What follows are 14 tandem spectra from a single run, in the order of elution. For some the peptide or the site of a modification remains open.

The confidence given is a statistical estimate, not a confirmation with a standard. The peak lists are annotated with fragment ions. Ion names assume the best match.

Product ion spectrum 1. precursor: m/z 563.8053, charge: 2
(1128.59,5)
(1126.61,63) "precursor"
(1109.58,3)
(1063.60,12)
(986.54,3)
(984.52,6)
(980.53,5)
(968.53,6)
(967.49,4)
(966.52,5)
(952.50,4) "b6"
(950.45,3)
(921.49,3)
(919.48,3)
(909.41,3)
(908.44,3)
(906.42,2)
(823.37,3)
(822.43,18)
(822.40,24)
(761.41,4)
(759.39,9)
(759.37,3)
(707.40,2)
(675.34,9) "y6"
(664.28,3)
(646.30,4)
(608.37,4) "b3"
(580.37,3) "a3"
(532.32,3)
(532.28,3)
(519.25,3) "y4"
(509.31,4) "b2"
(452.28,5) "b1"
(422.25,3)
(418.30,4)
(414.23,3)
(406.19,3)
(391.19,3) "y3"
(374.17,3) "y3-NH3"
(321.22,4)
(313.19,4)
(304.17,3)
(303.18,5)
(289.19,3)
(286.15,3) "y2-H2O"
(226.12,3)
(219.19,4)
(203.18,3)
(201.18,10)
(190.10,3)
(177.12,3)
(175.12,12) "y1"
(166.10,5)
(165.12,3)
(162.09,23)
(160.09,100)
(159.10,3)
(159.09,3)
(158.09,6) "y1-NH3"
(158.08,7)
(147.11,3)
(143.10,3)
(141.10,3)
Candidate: [iTRAQ8plex]-FGVQSER, moderate; else [iTRAQ8plex]-FGVQTDR, very weak
The evidence is split between these peptides.
Measured neutral mass: 1125.596 Da

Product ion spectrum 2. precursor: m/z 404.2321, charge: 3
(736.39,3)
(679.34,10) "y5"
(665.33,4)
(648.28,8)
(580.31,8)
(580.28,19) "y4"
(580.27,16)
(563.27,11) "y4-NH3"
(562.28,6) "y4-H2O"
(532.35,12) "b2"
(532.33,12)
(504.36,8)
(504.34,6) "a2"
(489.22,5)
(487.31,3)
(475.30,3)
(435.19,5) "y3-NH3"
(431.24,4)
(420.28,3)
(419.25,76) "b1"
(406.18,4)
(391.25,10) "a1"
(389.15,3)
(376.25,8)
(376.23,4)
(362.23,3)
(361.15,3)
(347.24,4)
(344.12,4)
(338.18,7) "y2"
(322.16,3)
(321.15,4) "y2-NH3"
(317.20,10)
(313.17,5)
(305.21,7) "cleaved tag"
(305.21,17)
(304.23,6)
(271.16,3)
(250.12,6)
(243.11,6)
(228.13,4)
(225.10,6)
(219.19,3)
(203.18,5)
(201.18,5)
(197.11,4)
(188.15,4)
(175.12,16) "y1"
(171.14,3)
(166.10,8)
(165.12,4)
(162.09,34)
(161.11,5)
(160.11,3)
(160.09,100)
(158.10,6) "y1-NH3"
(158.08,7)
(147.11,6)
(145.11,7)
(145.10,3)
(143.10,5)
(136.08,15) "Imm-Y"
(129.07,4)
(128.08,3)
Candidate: [iTRAQ8plex]-NIVQNYR, moderate
Measured neutral mass: 1209.674 Da

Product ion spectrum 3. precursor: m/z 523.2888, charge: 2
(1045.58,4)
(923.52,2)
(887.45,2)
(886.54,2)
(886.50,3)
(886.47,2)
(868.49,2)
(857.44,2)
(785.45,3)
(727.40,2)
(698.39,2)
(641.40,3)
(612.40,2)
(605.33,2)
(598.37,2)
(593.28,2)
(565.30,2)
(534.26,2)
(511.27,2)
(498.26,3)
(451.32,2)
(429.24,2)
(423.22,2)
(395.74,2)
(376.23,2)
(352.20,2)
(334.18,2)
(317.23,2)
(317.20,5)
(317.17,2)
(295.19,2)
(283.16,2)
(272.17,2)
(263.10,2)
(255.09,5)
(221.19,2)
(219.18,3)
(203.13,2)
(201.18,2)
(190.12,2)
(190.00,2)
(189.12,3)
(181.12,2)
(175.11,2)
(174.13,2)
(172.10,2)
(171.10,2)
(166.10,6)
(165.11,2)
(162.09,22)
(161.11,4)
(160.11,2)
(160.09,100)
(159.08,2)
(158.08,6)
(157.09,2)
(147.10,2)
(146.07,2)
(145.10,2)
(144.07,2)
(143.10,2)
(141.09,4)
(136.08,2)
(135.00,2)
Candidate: none found
Measured neutral mass: 1044.563 Da

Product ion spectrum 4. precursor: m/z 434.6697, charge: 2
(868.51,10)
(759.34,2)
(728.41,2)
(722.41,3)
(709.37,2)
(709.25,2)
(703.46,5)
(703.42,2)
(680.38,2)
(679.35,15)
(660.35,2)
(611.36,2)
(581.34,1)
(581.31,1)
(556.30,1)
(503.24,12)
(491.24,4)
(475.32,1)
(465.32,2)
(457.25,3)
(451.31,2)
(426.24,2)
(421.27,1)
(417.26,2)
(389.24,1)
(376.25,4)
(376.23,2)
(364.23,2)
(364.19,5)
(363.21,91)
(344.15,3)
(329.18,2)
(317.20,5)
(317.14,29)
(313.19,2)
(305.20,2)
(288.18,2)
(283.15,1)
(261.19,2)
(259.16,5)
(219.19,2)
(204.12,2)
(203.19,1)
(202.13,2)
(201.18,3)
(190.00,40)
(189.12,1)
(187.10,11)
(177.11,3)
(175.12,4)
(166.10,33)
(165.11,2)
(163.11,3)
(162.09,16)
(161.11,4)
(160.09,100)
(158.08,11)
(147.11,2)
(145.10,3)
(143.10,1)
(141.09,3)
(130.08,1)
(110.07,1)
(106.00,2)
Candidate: unknown
Measured neutral mass: 867.325 Da

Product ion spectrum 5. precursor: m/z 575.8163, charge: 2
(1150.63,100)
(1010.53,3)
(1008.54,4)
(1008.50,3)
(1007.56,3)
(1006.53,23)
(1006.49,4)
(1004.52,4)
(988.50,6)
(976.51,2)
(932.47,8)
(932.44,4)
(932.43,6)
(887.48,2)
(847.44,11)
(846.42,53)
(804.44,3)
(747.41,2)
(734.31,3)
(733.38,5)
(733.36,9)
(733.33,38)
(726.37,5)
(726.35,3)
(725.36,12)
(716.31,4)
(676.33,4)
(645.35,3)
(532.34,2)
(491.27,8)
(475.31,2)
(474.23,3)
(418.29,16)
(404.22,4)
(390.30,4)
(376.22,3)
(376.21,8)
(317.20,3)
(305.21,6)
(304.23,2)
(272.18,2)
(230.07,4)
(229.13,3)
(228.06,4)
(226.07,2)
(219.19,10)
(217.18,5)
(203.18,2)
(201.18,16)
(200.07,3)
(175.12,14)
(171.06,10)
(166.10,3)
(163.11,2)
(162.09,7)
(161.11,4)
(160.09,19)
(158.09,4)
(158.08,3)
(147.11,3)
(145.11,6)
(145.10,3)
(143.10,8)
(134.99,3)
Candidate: none found
Measured neutral mass: 1149.618 Da

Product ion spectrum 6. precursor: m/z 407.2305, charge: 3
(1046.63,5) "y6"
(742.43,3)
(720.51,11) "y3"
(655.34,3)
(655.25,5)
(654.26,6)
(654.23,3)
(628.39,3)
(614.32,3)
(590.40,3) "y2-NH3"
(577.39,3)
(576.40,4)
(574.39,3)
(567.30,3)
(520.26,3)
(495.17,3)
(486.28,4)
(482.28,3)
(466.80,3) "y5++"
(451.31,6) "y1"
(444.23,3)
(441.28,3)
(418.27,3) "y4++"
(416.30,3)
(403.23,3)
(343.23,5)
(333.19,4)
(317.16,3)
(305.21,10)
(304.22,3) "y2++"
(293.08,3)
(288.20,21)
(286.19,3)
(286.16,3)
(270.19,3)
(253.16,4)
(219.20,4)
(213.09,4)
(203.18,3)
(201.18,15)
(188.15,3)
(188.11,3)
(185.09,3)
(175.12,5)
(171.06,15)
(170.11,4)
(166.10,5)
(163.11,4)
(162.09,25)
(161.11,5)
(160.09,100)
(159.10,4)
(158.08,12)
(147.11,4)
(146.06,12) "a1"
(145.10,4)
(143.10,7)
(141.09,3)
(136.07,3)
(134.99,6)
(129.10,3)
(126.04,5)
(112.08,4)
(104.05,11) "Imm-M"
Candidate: [Acetyl]-MNPDLRK[iTRAQ8plex], moderate
Measured neutral mass: 1218.670 Da

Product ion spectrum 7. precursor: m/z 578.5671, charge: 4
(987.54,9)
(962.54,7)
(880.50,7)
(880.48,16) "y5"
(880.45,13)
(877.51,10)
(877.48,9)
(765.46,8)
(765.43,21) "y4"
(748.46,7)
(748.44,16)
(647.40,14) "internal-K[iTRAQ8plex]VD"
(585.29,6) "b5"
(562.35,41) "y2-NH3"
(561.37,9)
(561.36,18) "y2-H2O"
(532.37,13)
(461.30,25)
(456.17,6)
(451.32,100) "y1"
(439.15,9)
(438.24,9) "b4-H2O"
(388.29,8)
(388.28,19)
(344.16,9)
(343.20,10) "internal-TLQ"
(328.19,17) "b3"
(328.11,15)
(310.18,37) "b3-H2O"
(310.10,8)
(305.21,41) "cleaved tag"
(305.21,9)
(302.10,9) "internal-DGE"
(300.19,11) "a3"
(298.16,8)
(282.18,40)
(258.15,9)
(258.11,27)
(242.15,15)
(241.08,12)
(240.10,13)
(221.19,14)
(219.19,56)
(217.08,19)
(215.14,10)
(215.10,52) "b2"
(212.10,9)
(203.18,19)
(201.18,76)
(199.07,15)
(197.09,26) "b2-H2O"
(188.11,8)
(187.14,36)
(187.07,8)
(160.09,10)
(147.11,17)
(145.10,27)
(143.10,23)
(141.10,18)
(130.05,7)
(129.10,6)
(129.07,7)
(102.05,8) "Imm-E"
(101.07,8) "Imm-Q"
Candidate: [Acetyl]-ATLQESEVK[iTRAQ8plex]VDGEQK[iTRAQ8plex], strong
Error: -5.8 ppm
Protein match: Lysine--tRNA ligase (Kars1, Q99MN1)
Species: Mus musculus
Measured neutral mass: 2310.239 Da
Order not fixed by the main ion series: A1-T2, Q4-E5, S6-V10, G12-Q14

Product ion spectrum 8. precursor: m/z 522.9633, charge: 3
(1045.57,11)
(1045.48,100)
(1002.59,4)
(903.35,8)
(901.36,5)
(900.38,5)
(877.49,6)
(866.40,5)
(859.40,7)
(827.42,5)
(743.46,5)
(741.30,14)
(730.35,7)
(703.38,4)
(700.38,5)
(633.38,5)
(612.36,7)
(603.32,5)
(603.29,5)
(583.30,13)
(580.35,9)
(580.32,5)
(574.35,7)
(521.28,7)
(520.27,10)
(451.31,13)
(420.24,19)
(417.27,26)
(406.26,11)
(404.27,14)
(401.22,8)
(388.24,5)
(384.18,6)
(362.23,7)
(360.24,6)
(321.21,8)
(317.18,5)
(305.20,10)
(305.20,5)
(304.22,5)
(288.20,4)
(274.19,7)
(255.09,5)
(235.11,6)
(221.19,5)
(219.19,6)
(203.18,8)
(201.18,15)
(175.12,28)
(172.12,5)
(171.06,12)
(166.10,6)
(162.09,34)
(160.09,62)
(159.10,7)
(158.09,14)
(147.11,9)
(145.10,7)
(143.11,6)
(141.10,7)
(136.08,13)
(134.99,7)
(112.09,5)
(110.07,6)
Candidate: unknown
Measured neutral mass: 1565.868 Da

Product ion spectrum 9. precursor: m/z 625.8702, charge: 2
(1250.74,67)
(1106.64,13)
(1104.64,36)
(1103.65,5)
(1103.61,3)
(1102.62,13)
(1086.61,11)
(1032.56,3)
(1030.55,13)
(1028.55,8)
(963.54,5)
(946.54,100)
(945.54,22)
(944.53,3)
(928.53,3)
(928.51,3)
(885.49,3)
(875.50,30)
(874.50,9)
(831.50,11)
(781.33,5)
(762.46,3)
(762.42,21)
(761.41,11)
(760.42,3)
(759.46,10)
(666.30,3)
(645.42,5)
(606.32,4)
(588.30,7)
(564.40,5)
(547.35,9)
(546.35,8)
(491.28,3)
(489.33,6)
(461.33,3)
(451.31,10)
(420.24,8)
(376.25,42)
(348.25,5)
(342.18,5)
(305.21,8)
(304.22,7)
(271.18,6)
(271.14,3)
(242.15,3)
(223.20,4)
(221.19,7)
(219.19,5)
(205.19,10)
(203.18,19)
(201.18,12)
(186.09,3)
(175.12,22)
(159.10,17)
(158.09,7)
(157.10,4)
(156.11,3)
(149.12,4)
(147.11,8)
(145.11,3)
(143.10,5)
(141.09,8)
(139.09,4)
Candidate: unassigned
Measured neutral mass: 1249.726 Da

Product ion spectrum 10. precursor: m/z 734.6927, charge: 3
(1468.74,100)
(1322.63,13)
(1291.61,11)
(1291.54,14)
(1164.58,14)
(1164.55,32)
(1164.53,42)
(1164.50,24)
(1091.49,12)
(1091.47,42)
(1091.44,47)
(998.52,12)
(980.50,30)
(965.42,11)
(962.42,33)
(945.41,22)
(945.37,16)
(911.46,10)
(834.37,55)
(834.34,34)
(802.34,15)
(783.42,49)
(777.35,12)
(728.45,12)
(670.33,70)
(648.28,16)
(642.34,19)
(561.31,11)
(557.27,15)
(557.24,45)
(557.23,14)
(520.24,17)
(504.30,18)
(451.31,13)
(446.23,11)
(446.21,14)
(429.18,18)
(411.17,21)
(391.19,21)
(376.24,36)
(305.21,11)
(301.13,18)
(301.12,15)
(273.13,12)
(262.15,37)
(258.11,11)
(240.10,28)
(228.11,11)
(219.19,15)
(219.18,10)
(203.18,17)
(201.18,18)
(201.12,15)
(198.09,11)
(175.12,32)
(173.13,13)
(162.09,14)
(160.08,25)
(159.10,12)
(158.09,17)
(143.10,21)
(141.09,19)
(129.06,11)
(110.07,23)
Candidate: none found
Measured neutral mass: 2201.056 Da

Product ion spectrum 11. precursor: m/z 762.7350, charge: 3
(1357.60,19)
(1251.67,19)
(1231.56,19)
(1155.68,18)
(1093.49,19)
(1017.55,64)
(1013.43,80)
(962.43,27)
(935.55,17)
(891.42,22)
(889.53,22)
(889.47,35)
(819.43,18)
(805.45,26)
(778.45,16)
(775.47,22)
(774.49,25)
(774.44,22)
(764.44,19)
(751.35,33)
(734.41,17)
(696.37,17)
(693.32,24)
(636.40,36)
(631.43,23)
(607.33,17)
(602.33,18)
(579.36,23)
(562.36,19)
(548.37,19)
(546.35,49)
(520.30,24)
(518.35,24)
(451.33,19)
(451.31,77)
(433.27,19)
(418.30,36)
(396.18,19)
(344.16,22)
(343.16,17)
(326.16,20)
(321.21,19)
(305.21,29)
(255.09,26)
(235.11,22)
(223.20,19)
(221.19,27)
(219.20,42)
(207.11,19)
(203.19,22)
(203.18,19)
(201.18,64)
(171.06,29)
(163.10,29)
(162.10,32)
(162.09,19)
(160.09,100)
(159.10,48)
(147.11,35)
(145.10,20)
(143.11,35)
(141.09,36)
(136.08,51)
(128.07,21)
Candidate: no reliable match
Measured neutral mass: 2285.183 Da

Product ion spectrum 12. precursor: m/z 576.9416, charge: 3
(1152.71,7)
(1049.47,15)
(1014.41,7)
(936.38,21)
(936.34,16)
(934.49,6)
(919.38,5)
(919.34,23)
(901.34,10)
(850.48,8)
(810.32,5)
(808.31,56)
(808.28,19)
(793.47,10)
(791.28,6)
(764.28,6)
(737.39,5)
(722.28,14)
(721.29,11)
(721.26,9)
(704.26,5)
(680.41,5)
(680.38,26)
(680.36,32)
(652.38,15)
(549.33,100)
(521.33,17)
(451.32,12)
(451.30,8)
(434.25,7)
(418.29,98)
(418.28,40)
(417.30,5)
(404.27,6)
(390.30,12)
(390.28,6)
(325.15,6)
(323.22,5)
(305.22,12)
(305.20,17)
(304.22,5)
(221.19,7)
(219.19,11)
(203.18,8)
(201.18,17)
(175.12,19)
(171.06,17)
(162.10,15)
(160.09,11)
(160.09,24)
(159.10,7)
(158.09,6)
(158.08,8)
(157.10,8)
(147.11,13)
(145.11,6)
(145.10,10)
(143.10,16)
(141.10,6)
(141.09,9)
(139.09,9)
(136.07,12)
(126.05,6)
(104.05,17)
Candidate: unassigned
Measured neutral mass: 1727.803 Da

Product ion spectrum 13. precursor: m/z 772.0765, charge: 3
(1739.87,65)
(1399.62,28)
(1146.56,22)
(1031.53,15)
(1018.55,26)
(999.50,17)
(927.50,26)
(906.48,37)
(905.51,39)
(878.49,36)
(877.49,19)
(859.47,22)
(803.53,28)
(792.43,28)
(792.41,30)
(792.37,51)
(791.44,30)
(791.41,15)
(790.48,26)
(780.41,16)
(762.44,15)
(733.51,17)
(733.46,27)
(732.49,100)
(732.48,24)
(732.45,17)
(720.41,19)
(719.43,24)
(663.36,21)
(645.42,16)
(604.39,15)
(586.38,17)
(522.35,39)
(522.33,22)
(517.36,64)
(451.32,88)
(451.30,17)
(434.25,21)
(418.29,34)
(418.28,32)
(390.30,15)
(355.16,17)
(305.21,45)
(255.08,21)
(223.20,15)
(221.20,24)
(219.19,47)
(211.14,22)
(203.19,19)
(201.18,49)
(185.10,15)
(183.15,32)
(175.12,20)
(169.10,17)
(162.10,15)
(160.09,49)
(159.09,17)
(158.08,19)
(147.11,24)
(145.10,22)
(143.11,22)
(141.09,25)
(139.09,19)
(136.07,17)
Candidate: unidentified
Measured neutral mass: 2313.208 Da

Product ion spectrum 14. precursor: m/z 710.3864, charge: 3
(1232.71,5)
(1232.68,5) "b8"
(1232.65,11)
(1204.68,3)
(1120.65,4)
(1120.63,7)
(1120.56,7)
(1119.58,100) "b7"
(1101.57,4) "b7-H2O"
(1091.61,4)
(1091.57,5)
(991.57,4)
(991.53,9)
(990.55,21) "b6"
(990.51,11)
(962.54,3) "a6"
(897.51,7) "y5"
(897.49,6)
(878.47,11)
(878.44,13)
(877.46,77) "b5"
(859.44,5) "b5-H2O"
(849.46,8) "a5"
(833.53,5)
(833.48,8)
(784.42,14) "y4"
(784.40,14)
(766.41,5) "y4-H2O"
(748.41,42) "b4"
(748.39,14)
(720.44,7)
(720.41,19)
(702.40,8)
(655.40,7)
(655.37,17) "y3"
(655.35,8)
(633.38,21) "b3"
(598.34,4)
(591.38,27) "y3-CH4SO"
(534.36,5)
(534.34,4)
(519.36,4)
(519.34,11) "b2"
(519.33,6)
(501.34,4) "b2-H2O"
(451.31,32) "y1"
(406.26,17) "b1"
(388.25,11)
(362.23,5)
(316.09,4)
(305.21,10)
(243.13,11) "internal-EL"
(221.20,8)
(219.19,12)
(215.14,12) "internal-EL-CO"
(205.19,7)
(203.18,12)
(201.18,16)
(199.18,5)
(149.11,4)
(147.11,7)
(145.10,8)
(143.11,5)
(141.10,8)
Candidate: [iTRAQ8plex]-TLNDELEIIEGM[Oxidation]K[iTRAQ8plex], very strong
Error: -8.1 ppm
Protein match: 60 kDa heat shock protein, mitochondrial (Hspd1, P63038)
Species: Mus musculus
Measured neutral mass: 2128.137 Da
Order not fixed by the main ion series: G11-M12

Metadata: The sample analysed here came from Mus musculus. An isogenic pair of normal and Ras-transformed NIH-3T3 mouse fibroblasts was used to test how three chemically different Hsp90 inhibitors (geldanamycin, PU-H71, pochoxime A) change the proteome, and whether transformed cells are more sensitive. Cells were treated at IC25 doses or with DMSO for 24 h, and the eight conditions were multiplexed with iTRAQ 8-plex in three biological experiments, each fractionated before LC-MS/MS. Recorded for this sample: material: cultured fibroblast cells; time: 24 h treatment; medium: DMEM with 10% fetal bovine serum; mixed in run: normal NIH-3T3 and Ras-transformed NIH-3T3 cells treated with vehicle (DMSO), geldanamycin, PU-H71 or pochoxime A. For digestion, trypsin was used. What were the spectra measured on? TripleTOF 5600.